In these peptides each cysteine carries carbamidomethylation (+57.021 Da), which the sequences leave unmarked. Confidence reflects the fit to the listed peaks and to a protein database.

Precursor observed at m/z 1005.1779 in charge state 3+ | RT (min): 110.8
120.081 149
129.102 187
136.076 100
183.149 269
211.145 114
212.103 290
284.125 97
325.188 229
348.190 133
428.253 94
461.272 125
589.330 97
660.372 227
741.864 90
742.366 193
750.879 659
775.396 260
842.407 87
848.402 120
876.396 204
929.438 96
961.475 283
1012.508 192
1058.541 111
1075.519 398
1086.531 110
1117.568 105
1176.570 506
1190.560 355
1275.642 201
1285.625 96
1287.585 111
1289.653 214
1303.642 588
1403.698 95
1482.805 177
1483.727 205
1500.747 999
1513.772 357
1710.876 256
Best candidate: GEKLPEGMSFGGIPIPNLTNWDAQLNSK (prob. 99%)
Chemical formula: C134H209N35O42S; Calculated monoisotopic mass: 3012.5015 Da; Error: +3.4 ppm; Explained intensity: 87%; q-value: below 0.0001; Protein match: Rhoptry neck protein 2 (RON2, B6KV60); Position in protein: 926-953; Species: Toxoplasma gondii; Stretches of unproven order: G1-L4, P5-M8, F10-G12, P14-I15, N26-K28
Assignments: F immonium = 120.08; y(1)-H2O = 129.10; internal LP-CO = 183.15; internal LP = 211.15; internal PN = 212.10; internal PEG = 284.13; internal IPN = 325.19; y(3) = 348.19; b(4) = 428.25; y(4) = 461.27; y(5) = 589.33; y(6) = 660.37; y(13)-H2O 2+ = 741.86; y(13)-NH3 2+ = 742.37; y(13) 2+ = 750.88; y(7) = 775.40; b(8) = 842.41; b(9) = 929.44; y(8) = 961.48; y(9) = 1075.52; y(10) = 1176.57; b(12) = 1190.56; a(13) = 1275.64; b(13)-H2O = 1285.63; y(11) = 1289.65; b(13) = 1303.64; y(12) = 1403.70; y(13)-NH3 = 1483.73; y(13) = 1500.75; b(15) = 1513.77; y(15) = 1710.88

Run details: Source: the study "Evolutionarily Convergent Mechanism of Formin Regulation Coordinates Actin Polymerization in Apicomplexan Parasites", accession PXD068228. Sample organism: Toxoplasma gondii ME49. The sample: strain: ME49; extract: in-gel tryptic digest. Proteins were digested with trypsin. The mass spectrometer used for acquisition was Orbitrap Eclipse.